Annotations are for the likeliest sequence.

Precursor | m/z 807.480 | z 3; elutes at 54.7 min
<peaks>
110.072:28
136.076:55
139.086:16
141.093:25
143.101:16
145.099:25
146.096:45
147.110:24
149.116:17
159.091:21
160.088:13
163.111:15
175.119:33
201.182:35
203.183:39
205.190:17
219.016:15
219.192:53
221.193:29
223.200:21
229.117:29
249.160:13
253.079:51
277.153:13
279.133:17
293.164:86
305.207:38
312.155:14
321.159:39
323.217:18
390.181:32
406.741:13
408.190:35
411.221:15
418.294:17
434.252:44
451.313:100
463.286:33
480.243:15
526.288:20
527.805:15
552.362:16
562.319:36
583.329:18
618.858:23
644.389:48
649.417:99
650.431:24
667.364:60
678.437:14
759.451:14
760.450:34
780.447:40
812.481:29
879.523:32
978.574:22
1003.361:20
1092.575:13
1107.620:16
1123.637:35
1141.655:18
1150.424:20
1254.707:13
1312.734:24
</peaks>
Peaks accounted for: 451.313 -> y1, 649.417 -> y3, 136.076 -> immonium Y, 644.389 -> b3, 434.252 -> b1, 1123.637 -> b8-H2O, 760.450 -> y4-NH3, 812.481 -> b5, 1141.655 -> b8, 552.362 -> y2, 411.221 -> PALE internal, 759.451 -> y4-H2O, 1254.707 -> b9
Possible sequences:
1. [+304.2054]-EPLPALESIYLIQPTK[+304.2054] (0.99)
Mods: an iTRAQ 8-plex tag on the N-terminus and an iTRAQ 8-plex tag on K16; Elemental formula: C99[13C]14H186N24[15N]2O31; Matched intensity: 28%; Protein match: Syntaxin-binding protein 1 (C7M84_015566, A0A3R7MTA5); Residues: 29-44; Species: Penaeus vannamei

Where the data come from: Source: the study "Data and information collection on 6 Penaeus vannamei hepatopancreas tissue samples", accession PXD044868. The sample under study is from Penaeus vannamei. Sample details: material: hepatopancreas; treatment: white spot syndrome virus infection; time: 12 h post infection. Proteins were proteolysed with trypsin. Acquisition instrument: Q Exactive HF.